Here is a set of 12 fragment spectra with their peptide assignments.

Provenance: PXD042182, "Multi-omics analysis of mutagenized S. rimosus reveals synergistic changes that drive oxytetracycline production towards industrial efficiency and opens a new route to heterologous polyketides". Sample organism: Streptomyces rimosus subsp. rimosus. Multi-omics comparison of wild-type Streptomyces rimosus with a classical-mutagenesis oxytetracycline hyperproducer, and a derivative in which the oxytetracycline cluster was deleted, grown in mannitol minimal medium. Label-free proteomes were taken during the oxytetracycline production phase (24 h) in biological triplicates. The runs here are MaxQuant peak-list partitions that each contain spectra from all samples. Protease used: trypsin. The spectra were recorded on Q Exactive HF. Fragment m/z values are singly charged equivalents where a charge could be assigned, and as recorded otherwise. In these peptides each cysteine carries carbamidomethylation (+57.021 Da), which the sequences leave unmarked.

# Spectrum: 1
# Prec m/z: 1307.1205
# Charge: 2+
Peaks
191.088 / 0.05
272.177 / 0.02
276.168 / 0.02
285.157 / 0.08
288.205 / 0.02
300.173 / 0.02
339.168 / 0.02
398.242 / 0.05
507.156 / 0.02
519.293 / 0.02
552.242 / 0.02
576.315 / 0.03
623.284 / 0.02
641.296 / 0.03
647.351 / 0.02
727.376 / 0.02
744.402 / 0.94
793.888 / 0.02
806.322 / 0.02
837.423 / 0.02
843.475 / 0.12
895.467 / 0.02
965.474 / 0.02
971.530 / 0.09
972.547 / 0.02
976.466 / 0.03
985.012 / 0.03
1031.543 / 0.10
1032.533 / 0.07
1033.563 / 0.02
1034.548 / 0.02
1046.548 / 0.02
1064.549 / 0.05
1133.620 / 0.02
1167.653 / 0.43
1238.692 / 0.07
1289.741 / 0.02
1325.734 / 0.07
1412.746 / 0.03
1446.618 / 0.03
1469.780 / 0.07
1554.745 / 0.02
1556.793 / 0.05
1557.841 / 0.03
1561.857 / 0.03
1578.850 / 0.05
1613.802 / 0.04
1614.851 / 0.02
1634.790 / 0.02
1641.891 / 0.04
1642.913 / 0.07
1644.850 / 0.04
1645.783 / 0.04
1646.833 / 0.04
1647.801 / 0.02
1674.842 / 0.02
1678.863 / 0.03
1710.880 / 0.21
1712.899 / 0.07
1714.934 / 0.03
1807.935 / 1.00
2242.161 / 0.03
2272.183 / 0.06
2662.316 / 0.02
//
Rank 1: IWSSGDCPPGSGSSAPVQVPAGGSVTR
How sure: confident, 99%
Assignments: y2+ (276.168), y5+ (519.293), y6+ (576.315), y7+ (647.351), y8+ (744.402), y9+ (843.475), y10+ (971.530), y12+ (1167.653), y13+ (1238.692), y14+ (1325.734), y15+ (1412.746), y16+ (1469.780), y17+ (1556.793), y19+ (1710.880), y20+ (1807.935), b2+ (300.173), b7+ (806.322), b15+ (1446.618), y8-NH3+ (727.376), y20-H2O++ (895.467), a2+ (272.177), internal PPGS (339.168)

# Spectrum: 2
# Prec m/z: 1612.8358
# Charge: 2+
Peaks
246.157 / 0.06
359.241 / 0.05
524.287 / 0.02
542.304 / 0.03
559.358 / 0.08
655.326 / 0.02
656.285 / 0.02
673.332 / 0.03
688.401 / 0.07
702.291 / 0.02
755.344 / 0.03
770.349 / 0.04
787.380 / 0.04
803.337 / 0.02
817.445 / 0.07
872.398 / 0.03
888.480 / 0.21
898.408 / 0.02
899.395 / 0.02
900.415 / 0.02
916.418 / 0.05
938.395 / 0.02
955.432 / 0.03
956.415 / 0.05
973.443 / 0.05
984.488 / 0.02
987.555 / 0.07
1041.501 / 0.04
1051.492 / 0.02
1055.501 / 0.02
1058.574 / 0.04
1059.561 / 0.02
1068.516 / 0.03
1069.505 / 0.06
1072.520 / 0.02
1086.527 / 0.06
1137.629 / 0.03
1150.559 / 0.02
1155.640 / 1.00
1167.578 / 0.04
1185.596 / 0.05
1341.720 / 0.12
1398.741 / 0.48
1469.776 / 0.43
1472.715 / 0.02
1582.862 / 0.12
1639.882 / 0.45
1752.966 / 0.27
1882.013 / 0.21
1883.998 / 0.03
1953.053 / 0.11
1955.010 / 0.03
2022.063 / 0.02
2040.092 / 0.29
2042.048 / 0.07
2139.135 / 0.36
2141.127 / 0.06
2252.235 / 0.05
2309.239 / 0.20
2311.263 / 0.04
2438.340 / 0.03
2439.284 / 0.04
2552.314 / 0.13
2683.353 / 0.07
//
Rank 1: LTAGAQMNEGIVSAELGLAGWPAVAEESIIAR
How sure: confident, 99%
Assignments: y2+ (246.157), y3+ (359.241), y5+ (559.358), y6+ (688.401), y7+ (817.445), y8+ (888.480), y9+ (987.555), y11+ (1155.640), y12+ (1341.720), y13+ (1398.741), y14+ (1469.776), y15+ (1582.862), y16+ (1639.882), y17+ (1752.966), y18+ (1882.013), y19+ (1953.053), y20+ (2040.092), y21+ (2139.135), y22+ (2252.235), y23+ (2309.239), b7+ (673.332), b8+ (787.380), b9+ (916.418), b10+ (973.443), b11+ (1086.527), b12+ (1185.596), b15+ (1472.715), y11-H2O+ (1137.629), y20-H2O+ (2022.063), b6-H2O+ (524.287), b7-H2O+ (655.326), b8-NH3+ (770.349), b9-H2O+ (898.408), b9-NH3+ (899.395), b10-H2O+ (955.432), b10-NH3+ (956.415), b11-H2O+ (1068.516), b11-NH3+ (1069.505), b12-H2O+ (1167.578)

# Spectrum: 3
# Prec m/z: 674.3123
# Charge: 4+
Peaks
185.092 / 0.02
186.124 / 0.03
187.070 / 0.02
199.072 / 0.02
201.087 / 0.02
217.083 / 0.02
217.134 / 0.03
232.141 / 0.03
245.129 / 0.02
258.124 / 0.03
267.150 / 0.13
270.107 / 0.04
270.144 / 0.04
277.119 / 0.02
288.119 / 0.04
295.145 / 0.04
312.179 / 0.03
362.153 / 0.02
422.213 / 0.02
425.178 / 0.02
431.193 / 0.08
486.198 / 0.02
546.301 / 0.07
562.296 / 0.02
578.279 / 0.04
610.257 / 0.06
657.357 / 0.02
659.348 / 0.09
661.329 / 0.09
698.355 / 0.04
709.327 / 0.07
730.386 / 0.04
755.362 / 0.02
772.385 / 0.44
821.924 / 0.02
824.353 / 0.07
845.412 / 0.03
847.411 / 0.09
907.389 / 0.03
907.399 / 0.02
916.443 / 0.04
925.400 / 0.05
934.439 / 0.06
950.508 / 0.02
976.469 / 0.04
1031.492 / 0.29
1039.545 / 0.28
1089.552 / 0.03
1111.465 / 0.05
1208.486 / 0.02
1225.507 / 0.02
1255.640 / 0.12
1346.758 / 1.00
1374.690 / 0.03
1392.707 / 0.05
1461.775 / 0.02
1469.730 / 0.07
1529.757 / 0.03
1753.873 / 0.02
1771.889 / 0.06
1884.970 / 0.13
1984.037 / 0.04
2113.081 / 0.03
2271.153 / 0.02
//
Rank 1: DTAHGGAVDTADNPFADPGLPPHEHR
How sure: confident, 99%
Assignments: y2+ (312.179), y4+ (578.279), y6+ (772.385), y9+ (1039.545), y13+ (1469.730), b2+ (217.083), b3+ (288.119), b4+ (425.178), b7+ (610.257), b8+ (709.327), b9+ (824.353), b10+ (925.400), b12+ (1111.465), b13+ (1225.507), y6-NH3+ (755.362), b2-H2O+ (199.072), b3-H2O+ (270.107), b10-H2O+ (907.389), b13-NH3+ (1208.486), internal PFAD (431.193)

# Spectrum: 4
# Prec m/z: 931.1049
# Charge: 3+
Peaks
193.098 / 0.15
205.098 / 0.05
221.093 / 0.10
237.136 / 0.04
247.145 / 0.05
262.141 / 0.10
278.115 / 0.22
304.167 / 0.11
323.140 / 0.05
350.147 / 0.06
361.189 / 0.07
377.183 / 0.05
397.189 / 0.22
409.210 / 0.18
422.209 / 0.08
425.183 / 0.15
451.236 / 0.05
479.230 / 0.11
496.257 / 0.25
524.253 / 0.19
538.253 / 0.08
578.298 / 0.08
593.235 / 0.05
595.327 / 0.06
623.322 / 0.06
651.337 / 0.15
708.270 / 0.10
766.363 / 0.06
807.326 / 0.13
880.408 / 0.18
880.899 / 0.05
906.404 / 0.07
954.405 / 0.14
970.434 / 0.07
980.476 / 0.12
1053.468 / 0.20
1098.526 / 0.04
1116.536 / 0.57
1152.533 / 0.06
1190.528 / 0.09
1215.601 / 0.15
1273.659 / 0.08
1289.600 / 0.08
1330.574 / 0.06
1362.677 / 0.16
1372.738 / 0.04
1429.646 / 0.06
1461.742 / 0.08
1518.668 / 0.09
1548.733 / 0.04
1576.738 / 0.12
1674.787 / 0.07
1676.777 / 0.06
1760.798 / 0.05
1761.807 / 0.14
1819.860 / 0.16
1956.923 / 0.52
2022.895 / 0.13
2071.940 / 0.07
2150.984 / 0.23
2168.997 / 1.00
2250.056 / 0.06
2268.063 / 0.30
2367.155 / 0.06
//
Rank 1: GYGFVVPDHGGEDVFVHVNDLEFDK
How sure: confident, 99%
Assignments: y2+ (262.141), y3+ (409.210), y4+ (538.253), y5+ (651.337), y6+ (766.363), y7+ (880.408), y9+ (1116.536), y10+ (1215.601), y11+ (1362.677), y12+ (1461.742), y16+ (1819.860), y17+ (1956.923), y18+ (2071.940), y19+ (2168.997), y20+ (2268.063), b2+ (221.093), b3+ (278.115), b4+ (425.183), b5+ (524.253), b6+ (623.322), b13+ (1330.574), b14+ (1429.646), y9-H2O+ (1098.526), y19-H2O+ (2150.984), y20-H2O+ (2250.056), a2+ (193.098), a4+ (397.189), a5+ (496.257), a6+ (595.327), internal GF (205.098), internal VH (237.136), internal FV (247.145), internal GFV (304.167), internal PDH (350.147), internal PDHGGE (593.235)

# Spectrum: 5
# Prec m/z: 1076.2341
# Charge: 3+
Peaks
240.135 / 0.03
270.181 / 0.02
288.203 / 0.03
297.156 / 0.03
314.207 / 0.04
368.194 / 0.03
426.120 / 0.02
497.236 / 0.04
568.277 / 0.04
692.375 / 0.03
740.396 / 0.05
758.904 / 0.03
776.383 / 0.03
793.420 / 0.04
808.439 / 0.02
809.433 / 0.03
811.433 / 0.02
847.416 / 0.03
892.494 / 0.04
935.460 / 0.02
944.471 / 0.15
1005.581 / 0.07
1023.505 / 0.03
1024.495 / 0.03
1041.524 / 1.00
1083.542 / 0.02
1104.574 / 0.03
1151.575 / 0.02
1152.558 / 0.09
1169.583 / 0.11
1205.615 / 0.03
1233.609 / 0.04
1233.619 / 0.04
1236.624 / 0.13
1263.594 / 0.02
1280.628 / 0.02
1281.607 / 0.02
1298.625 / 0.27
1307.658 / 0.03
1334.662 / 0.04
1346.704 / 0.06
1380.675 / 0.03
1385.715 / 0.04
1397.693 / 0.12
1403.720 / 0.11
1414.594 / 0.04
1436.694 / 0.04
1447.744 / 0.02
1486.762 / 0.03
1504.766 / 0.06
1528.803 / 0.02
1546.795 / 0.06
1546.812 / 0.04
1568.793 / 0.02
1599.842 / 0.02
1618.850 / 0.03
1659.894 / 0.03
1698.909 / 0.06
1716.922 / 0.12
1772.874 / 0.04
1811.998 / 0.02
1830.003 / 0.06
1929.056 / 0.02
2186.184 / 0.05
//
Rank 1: VLTPATTAHLPSLDELGLVEQPPATEEELR
How sure: confident, 99%
Assignments: y2+ (288.203), y6+ (776.383), y7+ (847.416), y8+ (944.471), y9+ (1041.524), y10+ (1169.583), y11+ (1298.625), y12+ (1397.693), b3+ (314.207), b9+ (892.494), b10+ (1005.581), b15+ (1546.812), b16+ (1659.894), b17+ (1716.922), b18+ (1830.003), b21+ (2186.184), y9-H2O+ (1023.505), y9-NH3+ (1024.495), y10-H2O+ (1151.575), y10-NH3+ (1152.558), y11-NH3+ (1281.607), y12-NH3+ (1380.675), b15-H2O+ (1528.803), b17-H2O+ (1698.909), b18-H2O+ (1811.998), internal GLV (270.181)

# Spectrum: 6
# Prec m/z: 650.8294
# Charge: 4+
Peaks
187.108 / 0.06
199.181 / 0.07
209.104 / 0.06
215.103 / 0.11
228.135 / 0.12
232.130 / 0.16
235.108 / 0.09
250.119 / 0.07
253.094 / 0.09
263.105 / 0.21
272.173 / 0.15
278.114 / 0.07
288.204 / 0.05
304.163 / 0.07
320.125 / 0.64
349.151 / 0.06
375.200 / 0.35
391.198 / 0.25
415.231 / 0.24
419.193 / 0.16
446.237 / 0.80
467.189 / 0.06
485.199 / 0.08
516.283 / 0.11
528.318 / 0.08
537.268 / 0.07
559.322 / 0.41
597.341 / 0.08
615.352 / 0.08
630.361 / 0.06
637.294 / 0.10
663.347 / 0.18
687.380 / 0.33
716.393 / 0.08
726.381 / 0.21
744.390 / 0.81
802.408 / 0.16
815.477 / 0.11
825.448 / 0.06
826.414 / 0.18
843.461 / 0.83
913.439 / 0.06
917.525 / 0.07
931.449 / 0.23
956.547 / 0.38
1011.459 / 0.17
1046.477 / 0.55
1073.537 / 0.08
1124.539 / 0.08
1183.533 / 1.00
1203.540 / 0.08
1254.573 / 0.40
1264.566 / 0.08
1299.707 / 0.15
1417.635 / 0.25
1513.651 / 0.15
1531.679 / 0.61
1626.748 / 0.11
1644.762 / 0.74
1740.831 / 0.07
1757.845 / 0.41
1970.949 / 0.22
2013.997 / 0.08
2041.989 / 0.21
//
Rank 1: KLSAAGSEVLLNYAHDEDGALAAER
How sure: confident, 99%
Assignments: y2+ (304.163), y3+ (375.200), y4+ (446.237), y5+ (559.322), y6+ (630.361), y7+ (687.380), y8+ (802.408), y9+ (931.449), y10+ (1046.477), y11+ (1183.533), y12+ (1254.573), y13+ (1417.635), y14+ (1531.679), y15+ (1644.762), y16+ (1757.845), b6+ (528.318), b7+ (615.352), b8+ (744.390), b9+ (843.461), b10+ (956.547), b19+ (1970.949), b20+ (2041.989), y9-H2O+ (913.439), y15-H2O+ (1626.748), y16-NH3+ (1740.831), b7-H2O+ (597.341), b8-H2O+ (726.381), b9-H2O+ (825.448), a8+ (716.393), a20+ (2013.997), internal AH (209.104), internal LN (228.135), internal YA (235.108), internal NY-CO (250.119), internal HD (253.094), internal NY (278.114), internal NYA (349.151), internal LNY (391.198)

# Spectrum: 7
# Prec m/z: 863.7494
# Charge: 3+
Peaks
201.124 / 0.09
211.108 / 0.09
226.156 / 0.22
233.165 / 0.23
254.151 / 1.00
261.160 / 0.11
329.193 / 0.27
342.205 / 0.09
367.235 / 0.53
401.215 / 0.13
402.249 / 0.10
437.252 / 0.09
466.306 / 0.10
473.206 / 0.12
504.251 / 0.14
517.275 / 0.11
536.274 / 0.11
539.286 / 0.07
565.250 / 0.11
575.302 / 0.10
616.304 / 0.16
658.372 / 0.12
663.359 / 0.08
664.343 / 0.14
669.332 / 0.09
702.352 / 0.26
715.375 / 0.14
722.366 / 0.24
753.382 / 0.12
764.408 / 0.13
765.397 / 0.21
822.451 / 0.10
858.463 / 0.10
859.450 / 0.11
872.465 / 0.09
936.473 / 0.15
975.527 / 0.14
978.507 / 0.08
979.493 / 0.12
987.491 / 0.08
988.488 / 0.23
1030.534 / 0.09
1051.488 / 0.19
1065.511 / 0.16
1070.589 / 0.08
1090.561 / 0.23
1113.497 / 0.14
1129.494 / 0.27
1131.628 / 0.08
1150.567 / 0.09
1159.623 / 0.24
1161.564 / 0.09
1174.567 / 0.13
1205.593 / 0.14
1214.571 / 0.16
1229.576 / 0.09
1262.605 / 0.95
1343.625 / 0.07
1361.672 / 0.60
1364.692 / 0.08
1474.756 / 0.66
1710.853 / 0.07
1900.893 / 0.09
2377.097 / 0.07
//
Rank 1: FLNDAKPPYDLTYDDVFM[+15.9949]VPGR
How sure: probable, 90%
Assignments: y3+ (329.193), y5+ (575.302), y6+ (722.366), y8+ (936.473), y9+ (1051.488), y10+ (1214.571), y16+ (1900.893), b2+ (261.160), b10+ (1161.564), y6-CH4SO+ (658.372), y8-CH4SO+ (872.465), y9-CH4SO+ (987.491), y10-CH4SO+ (1150.567), y12-CH4SO+ (1364.692), b4-NH3+ (473.206), a2+ (233.165)

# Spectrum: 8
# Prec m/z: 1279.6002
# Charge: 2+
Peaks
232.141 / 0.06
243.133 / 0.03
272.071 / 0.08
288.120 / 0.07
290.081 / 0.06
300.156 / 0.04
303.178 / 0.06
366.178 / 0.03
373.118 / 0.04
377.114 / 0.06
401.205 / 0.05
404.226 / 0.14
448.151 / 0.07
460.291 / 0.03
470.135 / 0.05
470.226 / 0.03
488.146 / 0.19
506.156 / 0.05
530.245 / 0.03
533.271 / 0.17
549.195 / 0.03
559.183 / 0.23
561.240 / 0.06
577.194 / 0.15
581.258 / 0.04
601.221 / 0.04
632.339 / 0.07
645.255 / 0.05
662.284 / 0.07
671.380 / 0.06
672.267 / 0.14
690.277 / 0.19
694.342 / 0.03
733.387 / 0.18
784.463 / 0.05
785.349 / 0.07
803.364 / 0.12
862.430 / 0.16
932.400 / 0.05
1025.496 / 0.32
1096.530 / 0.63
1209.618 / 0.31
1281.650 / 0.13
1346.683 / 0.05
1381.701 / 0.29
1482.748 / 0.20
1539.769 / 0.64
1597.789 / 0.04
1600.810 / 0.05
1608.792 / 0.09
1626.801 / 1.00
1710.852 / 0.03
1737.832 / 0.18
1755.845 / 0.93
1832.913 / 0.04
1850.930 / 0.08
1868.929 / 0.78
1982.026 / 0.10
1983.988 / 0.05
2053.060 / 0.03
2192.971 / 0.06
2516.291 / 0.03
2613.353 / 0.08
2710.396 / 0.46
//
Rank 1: ECTDALLESGTTAIAYETVETAGR
How sure: confident, 99%
Assignments: y2+ (232.141), y3+ (303.178), y4+ (404.226), y5+ (533.271), y6+ (632.339), y7+ (733.387), y8+ (862.430), y9+ (1025.496), y10+ (1096.530), y11+ (1209.618), y13+ (1381.701), y14+ (1482.748), y15+ (1539.769), y16+ (1626.801), y17+ (1755.845), y18+ (1868.929), y19+ (1982.026), y20+ (2053.060), b2+ (290.081), b4+ (506.156), b5+ (577.194), b6+ (690.277), b7+ (803.364), b8+ (932.400), y16-H2O+ (1608.792), y17-H2O+ (1737.832), y18-H2O+ (1850.930), b2-H2O+ (272.071), b3-H2O+ (373.118), b4-H2O+ (488.146), b5-H2O+ (559.183), b6-H2O+ (672.267), b7-H2O+ (785.349), a5+ (549.195), a6+ (662.284), internal LE (243.133), internal TDA (288.120), internal DAL (300.156), internal CTD (377.114), internal TDAL (401.205), internal CTDA (448.151)

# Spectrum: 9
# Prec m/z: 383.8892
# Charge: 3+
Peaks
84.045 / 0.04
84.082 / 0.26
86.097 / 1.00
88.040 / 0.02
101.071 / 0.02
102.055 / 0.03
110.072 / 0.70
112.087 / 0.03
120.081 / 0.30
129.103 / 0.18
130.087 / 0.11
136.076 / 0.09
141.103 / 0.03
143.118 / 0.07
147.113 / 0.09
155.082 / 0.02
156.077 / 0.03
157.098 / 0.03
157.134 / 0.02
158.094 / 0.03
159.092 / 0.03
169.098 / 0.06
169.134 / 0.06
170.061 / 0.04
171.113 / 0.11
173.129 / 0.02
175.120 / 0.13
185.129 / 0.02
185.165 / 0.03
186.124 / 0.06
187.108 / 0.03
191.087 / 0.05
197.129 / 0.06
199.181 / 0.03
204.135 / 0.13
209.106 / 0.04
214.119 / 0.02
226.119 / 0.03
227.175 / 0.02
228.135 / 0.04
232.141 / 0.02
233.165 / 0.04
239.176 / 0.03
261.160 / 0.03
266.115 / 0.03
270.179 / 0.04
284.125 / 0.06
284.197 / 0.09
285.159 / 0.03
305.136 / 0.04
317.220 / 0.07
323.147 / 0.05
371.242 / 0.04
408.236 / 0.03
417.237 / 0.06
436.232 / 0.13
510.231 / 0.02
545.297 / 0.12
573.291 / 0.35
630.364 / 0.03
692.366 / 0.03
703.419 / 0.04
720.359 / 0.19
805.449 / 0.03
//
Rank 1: HANLHFIIGK
How sure: confident, 99%
Assignments: y1+ (147.113), y2+ (204.135), y3+ (317.220), b2+ (209.106), b3+ (323.147), b4+ (436.232), b5+ (573.291), b6+ (720.359), y1-H2O+ (129.103), y1-NH3+ (130.087), y2-H2O+ (186.124), y2-NH3+ (187.108), b3-H2O+ (305.136), a4+ (408.236), a5+ (545.297), a6+ (692.366), internal IG-CO (143.118), internal IG (171.113), internal II-CO (199.181), internal II (227.175), internal NL (228.135), internal FI-CO (233.165), internal FI (261.160), internal IIG (284.197), immonium K-NH3 (84.082), immonium L/I (86.097), immonium H (110.072), immonium F (120.081)

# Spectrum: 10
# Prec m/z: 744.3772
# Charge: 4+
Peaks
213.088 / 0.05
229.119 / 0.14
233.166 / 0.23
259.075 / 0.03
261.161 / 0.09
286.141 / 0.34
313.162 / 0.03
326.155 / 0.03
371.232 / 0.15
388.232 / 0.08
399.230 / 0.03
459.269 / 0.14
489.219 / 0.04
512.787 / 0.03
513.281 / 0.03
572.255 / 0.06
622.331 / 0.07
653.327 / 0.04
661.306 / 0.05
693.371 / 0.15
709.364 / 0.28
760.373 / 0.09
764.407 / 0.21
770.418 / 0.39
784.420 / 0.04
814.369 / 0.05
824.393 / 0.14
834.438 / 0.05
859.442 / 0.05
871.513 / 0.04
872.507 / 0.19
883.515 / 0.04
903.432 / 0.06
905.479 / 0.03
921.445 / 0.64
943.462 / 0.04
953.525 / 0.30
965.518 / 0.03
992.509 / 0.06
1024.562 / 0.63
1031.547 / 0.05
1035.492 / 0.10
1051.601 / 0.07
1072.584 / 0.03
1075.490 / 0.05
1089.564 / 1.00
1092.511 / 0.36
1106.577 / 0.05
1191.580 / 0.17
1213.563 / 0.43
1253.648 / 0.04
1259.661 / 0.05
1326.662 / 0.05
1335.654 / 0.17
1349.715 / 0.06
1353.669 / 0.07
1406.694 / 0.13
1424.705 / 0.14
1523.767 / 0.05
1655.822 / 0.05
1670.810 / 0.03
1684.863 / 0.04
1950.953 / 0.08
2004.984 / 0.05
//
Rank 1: LFPRPVQDAPPMYTAVVGNPDSYAAAAR
How sure: confident, 99%
Assignments: y4+ (388.232), y5+ (459.269), y6+ (622.331), y7+ (709.364), y8+ (824.393), y9+ (921.445), y10+ (1035.492), y11+ (1092.511), y12+ (1191.580), y19+ (1950.953), b2+ (261.161), b8+ (953.525), b9+ (1024.562), b9++ (512.787), b12+ (1349.715), b15+ (1684.863), y9-H2O+ (903.432), y11-NH3+ (1075.490), a2+ (233.166), internal PD (213.088), internal PPM (326.155), internal TAVV (371.232), internal PPMY (489.219), internal PPMYTA (661.306), internal PRPVQD (693.371)

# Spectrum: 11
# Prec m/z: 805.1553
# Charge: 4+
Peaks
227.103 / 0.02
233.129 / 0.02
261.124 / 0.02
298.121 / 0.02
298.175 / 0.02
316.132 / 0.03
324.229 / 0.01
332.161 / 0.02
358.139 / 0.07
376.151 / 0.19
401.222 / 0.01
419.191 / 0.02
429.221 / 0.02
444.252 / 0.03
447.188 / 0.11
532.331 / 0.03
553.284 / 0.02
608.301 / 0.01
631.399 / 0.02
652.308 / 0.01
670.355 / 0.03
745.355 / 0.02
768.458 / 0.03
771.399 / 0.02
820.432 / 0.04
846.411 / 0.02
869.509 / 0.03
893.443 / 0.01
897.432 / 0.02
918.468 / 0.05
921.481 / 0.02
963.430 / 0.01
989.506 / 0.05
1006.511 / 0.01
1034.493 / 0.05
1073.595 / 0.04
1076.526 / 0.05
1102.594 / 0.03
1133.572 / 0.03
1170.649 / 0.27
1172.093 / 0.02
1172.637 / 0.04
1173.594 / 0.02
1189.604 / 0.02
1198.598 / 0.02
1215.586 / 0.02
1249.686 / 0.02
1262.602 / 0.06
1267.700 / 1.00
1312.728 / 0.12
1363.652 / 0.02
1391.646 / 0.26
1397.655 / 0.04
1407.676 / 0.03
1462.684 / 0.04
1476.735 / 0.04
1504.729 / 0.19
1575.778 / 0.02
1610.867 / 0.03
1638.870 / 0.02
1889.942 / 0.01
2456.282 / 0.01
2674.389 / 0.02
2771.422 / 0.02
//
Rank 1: DPYAPSMIMVTHHVEEIPPGFTHVLMIR
How sure: confident, 99%
Assignments: y4+ (532.331), y5+ (631.399), y6+ (768.458), y7+ (869.509), y9+ (1073.595), y10+ (1170.649), y11+ (1267.700), y14+ (1638.870), y21+ (2456.282), y23+ (2674.389), y24+ (2771.422), b3+ (376.151), b4+ (447.188), y11-H2O+ (1249.686), b3-H2O+ (358.139), a4+ (419.191), internal PY-CO (233.129), internal PY (261.124), internal PSM-H2O (298.121), internal PSM (316.132), internal PYA (332.161)

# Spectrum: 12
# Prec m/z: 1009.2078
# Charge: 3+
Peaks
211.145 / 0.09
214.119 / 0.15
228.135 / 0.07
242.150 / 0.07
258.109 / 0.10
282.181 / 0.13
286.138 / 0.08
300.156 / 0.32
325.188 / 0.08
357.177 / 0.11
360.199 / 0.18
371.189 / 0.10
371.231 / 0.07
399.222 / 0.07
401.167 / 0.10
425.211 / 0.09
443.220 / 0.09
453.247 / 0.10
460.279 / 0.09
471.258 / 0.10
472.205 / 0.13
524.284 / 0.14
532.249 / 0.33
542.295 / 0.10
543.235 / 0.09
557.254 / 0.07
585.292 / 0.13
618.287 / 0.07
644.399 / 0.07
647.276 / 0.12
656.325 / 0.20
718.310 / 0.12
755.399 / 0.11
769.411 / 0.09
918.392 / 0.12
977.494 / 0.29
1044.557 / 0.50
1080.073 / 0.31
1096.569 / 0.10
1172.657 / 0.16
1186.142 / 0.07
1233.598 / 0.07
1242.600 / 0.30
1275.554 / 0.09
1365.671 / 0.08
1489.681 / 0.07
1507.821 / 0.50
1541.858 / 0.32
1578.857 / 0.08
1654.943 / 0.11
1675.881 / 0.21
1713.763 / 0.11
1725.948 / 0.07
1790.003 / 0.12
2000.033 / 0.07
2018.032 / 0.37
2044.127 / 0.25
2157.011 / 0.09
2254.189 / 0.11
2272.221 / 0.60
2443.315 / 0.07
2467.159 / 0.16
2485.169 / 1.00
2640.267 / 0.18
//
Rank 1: LADVDAAVINGNFAIGAQLKPSTDALALEK
How sure: probable, 90%
Assignments: y4+ (460.279), y6+ (644.399), y10+ (1044.557), y11+ (1172.657), y15+ (1541.858), y16+ (1654.943), y20+ (2044.127), b3+ (300.156), b4+ (399.222), b6+ (585.292), b7+ (656.325), b8+ (755.399), y3-H2O+ (371.231), y22-NH3+ (2254.189), internal AAV (242.150), internal DAA (258.109), internal ADV (286.138), internal VDAA (357.177), internal ADVD (401.167), internal PSTDA (472.205)